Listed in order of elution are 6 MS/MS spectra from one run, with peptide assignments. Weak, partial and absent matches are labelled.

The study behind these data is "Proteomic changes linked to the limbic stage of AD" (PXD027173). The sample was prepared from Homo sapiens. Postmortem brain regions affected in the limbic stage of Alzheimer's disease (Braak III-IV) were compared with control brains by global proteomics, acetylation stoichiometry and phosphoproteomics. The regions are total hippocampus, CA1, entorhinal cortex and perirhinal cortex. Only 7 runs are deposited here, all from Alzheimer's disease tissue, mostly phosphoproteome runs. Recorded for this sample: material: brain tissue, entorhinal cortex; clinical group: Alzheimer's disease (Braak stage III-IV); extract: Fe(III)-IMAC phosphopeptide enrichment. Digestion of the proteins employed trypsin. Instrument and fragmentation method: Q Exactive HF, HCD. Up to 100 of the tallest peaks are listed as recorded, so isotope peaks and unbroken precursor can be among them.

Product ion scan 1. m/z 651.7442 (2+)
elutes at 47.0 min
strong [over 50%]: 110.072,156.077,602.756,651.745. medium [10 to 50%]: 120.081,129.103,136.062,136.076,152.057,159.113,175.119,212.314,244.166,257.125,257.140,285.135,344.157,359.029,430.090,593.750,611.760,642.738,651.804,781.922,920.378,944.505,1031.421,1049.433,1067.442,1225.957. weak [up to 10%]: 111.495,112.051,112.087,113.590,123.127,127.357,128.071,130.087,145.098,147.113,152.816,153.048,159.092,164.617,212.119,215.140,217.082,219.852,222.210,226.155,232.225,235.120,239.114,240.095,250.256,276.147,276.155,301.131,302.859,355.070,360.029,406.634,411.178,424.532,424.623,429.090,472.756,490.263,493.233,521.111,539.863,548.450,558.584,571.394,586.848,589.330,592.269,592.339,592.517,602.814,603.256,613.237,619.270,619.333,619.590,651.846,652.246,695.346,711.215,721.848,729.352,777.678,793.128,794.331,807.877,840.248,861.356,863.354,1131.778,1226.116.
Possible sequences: {"HFGS[Phospho]SDTFSTH": "90%", "HFGSS[Phospho]DTFSTH": "5%"}
The doubt is over which residue is modified.
Share of listed intensity explained: 46%; From protein: DmX-like protein 1 (DMXL1, Q9Y485); Taxon: Homo sapiens
Peak assignments (first sequence):
ion	m/z
imm(H)	110.072
imm(F)	120.081
y1	156.077
internal DT	217.082
y2-H2O	239.114
y2	257.125
a2	257.140
b2	285.135
y3	344.157
b7++	406.634
b4-H3PO4	411.178
y5	592.269
p-H3PO4++	602.756
p-H3PO4++ isotope	603.256
b6-H3PO4	613.237
p-H2O++	642.738
p++	651.745
p++ isotope	652.246
b6	711.215
y7	794.331
b8-H3PO4	861.356
y8-H3PO4	863.354
y9-H3PO4	920.378
b10-H3PO4	1049.433
y10-H3PO4	1067.442

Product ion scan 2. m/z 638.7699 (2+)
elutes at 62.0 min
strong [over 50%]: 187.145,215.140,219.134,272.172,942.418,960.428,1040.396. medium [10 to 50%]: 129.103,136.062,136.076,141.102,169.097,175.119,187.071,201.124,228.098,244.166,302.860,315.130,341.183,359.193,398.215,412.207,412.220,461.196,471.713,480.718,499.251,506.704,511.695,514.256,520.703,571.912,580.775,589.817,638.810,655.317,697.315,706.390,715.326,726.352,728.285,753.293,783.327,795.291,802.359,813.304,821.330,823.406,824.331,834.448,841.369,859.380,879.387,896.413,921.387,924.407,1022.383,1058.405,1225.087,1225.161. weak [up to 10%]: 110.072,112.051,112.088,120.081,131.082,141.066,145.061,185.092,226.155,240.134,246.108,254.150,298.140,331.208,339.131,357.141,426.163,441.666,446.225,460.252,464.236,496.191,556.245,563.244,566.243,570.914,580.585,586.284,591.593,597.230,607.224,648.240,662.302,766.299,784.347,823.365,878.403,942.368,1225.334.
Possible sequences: {"TLS[Phospho]QSSESGTLS": "60%", "TLSQS[Phospho]SESGTLS": "30%"}
The doubt is over which residue is modified.
From protein: Protein NDRG2 (NDRG2, Q9UN36); Taxon: Homo sapiens
Peak assignments (first sequence):
ion	m/z
a2	187.145
y2-H2O	201.124
b2	215.140
y2	219.134
internal SGT-H2O	228.098
internal SGT	246.108
y4-H2O	359.193
b4-H3PO4	412.220
y5-H2O	446.225
y5	464.236
b5-H3PO4	499.251
b6-H3PO4	586.284
b5	597.230
y7-H2O	662.302
b7-H3PO4	715.326
b7-H2O	795.291
b8-H3PO4	802.359
b7	813.304
b9-H3PO4	859.380
b10-H3PO4	960.428
b10-H2O	1040.396
b10	1058.405

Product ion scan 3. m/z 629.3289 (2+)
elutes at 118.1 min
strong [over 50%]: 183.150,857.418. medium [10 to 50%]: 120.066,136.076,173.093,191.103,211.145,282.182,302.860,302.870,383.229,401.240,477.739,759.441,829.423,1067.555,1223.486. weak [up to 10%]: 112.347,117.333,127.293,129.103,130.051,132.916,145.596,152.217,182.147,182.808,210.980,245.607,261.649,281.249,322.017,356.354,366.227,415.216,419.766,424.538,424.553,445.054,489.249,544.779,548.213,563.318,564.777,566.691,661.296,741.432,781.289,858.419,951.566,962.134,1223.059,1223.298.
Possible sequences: {"IPVPSS[Phospho]PVPIAT": "60%", "IPVPS[Phospho]SPVPIAT": "25%", "something unlisted": "15%"}
The doubt is over which residue is modified.
From protein: Major facilitator superfamily domain-containing protein 6 (MFSD6, Q6ZSS7); Taxon: Homo sapiens
Peak assignments (first sequence):
ion	m/z
y1	120.066
y2-H2O	173.093
a2	183.150
y2	191.103
b2	211.145
internal PIA	282.182
y4-H2O	383.229
y4	401.240
internal PVPSS[Phospho]	548.213
b6-H3PO4	563.318
b6	661.296
b8-H3PO4	759.441
a8	829.423
b8	857.418
b8 isotope	858.419
b10	1067.555

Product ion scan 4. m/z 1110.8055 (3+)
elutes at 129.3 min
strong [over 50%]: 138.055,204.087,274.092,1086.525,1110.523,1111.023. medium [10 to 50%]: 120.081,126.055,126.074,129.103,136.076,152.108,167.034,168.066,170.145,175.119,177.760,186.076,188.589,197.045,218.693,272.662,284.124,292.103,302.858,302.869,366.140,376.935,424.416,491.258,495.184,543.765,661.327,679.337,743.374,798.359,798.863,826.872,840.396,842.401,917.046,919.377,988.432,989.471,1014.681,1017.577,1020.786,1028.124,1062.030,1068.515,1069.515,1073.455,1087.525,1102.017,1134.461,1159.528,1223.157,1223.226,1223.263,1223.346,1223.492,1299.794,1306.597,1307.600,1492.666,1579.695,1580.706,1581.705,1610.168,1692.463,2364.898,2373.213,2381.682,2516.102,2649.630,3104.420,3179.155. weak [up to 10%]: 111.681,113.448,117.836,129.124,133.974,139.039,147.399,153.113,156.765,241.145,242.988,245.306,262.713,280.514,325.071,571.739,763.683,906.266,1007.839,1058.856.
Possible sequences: {"YESLHISDDVFGESGPDS[Phospho]GGNPFYSTSAASR with an M+1 precursor": "90%"}
Share of listed intensity explained: 28%; From protein: PiggyBac transposable element-derived protein 5 (PGBD5, Q8N414); Taxon: Homo sapiens
Peak assignments:
ion	m/z
imm(F)	120.081
imm(Y)	136.076
y1	175.119
y5	491.258
y10++	543.765
y7-H2O	661.327
y7	679.337
b6	743.374
y16-H3PO4++	798.359
y16-H3PO4++ isotope	798.863
y17-H3PO4++	826.872
y8	842.401
y18++	919.377
y9	989.471
y10-H2O	1068.515
y10-H2O isotope	1069.515
b21-H3PO4++	1073.455
y10	1086.525
y10 isotope	1087.525
b10	1159.528
b11	1306.597
b11 isotope	1307.600
b13	1492.666
b14	1579.695
b14 isotope	1580.706
b14 2nd isotope	1581.705

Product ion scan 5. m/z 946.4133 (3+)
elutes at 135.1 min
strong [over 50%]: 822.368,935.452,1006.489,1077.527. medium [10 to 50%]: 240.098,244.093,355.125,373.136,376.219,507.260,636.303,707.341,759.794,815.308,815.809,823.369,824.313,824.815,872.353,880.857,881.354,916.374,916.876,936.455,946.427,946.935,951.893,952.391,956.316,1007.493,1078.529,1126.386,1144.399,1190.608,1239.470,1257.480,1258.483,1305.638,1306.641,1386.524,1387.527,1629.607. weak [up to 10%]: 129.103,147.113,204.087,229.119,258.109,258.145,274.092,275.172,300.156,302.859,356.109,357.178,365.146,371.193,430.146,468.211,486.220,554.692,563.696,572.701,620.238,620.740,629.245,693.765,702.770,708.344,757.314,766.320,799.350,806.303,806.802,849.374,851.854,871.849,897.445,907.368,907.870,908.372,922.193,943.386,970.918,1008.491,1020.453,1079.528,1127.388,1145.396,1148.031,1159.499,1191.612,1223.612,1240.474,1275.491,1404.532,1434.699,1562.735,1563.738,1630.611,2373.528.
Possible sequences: {"EPSS[Phospho]PDHGSSTIEQDLAALDAEMTQK": "75%", "EPS[Phospho]SPDHGSSTIEQDLAALDAEMTQK": "20%"}
The doubt is over which residue is modified.
From protein: 1-phosphatidylinositol 4,5-bisphosphate phosphodiesterase beta-1 (PLCB1, Q9NQ66); Taxon: Homo sapiens
Peak assignments (first sequence):
ion	m/z
y1-H2O	129.103
y1	147.113
internal DL	229.119
internal EQ-H2O	240.098
internal QD	244.093
internal EQ	258.109
y2-NH3	258.145
y2	275.172
internal DLA	300.156
internal EQD-H2O	355.125
internal QDL	357.178
internal IEQ	371.193
internal EQD	373.136
y3	376.219
internal IEQD	486.220
y4	507.260
b11-H2O++	572.701
b12-H2O++	629.245
y5	636.303
b13-H2O++	693.765
b13++	702.770
y6	707.341
y6 isotope	708.344
b15-H2O++	815.308
b15-H2O++ isotope	815.809
y7	822.368
y7 isotope	823.369
b15++	824.313
b15++ isotope	824.815
b16-H2O++	871.849
b16-H2O++ isotope	872.353
b16++	880.857
b16++ isotope	881.354
b17-H2O++	907.368
b17-H2O++ isotope	907.870
b17-H2O++ 2nd isotope	908.372
b17++	916.374
b17++ isotope	916.876
y8	935.452
y8 isotope	936.455
b18-NH3++	943.386
b18++	951.893
b18++ isotope	952.391
b9-H2O	956.316
y9	1006.489
y9 isotope	1007.493
y9 2nd isotope	1008.491
y10	1077.527
y10 isotope	1078.529
y10 2nd isotope	1079.528
b11-H2O	1144.399
b11-H2O isotope	1145.396
y11	1190.608
y11 isotope	1191.612
b12-H2O	1257.480
b12-H2O isotope	1258.483
b12	1275.491
y12	1305.638
y12 isotope	1306.641
b13-H2O	1386.524
b13-H2O isotope	1387.527
b13	1404.532
y14	1562.735
y14 isotope	1563.738
b15-H2O	1629.607
b15-H2O isotope	1630.611

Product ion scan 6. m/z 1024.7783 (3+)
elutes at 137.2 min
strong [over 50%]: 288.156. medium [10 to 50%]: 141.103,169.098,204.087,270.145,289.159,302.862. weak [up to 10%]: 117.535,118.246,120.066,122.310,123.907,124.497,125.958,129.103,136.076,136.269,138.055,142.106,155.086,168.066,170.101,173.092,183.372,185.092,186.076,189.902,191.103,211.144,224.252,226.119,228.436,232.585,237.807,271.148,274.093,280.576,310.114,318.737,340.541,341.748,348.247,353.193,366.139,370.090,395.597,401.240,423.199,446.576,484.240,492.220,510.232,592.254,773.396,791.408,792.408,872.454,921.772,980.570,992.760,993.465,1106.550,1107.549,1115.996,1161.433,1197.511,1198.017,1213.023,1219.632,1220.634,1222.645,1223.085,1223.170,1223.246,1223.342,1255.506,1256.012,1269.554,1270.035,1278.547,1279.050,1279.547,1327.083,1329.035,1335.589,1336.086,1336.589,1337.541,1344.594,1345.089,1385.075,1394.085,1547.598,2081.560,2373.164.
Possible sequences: {"GHDLSPLASDILTNTSGS[Phospho]MDEGDDYLPAT": "35%", "GHDLSPLASDILTNTS[Phospho]GSMDEGDDYLPAT": "25%", "GHDLSPLASDILTNT[Phospho]SGSMDEGDDYLPAT": "10%", "GHDLSPLASDILT[Phospho]NTSGSMDEGDDYLPAT": "10%", "something unlisted": "20%"}
The doubt is over which residue is modified.
From protein: Microtubule-associated protein 2 (MAP2, P11137); Taxon: Homo sapiens
Peak assignments (first sequence):
ion	m/z
y1	120.066
imm(Y)	136.076
internal PA-CO	141.103
internal PA-CO isotope	142.106
internal PA	169.098
internal PA isotope	170.101
y2-H2O	173.092
internal SP	185.092
y2	191.103
internal PL	211.144
y3-H2O	270.145
y3-H2O isotope	271.148
y3	288.156
y3 isotope	289.159
b3	310.114
y4	401.240
b4	423.199
internal PLASD	484.240
b5-H2O	492.220
b5	510.232
b8-H2O	773.396
b8	791.408
b10	993.465
b11	1106.550
b12	1219.632
b12 isotope	1220.634